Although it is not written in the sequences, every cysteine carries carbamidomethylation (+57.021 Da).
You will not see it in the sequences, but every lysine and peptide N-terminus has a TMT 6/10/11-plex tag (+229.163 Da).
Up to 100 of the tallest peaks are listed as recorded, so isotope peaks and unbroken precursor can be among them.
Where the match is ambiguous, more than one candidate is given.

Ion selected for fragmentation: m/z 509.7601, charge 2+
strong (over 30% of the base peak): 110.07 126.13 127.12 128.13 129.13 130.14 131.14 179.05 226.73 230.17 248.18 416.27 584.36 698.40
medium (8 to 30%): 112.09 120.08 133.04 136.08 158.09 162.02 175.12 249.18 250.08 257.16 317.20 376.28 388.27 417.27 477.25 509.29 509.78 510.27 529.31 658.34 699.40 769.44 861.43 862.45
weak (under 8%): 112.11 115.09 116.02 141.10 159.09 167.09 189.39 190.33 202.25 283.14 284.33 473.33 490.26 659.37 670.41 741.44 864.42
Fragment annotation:
131.14 → tag reporter
127.12 → tag reporter
129.13 → tag reporter
128.13 → tag reporter
130.14 → tag reporter
126.13 → tag reporter
179.05 → y1
230.17 → tag ion
416.27 → b2
584.36 → b4
698.40 → b5
133.04 → immonium C(cam)
317.20 → b1
250.08 → y2
699.40 → b5 isotope
769.44 → b6
417.27 → b2 isotope
388.27 → a2
670.41 → a5
283.14 → internal-PAN
741.44 → a6
Putative IDs:
1. SVPANAAC, probability 99%
Modifications: only the fixed ones
Elemental formula: C39[13C]4H72N11[15N]O14S
Precursor mass error: -5.9 ppm
Matched intensity: 59%
Peptide ends: one end was not made by the enzyme
Order not shown by the fragments: P3-A4

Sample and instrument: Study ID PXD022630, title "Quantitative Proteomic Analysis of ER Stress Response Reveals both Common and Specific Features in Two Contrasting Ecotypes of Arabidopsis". Organism(s): Arabidopsis thaliana. Recorded for this sample: material: whole seedlings. Digestion was done with trypsin. The spectra come from Q Exactive, and fragmentation was by HCD.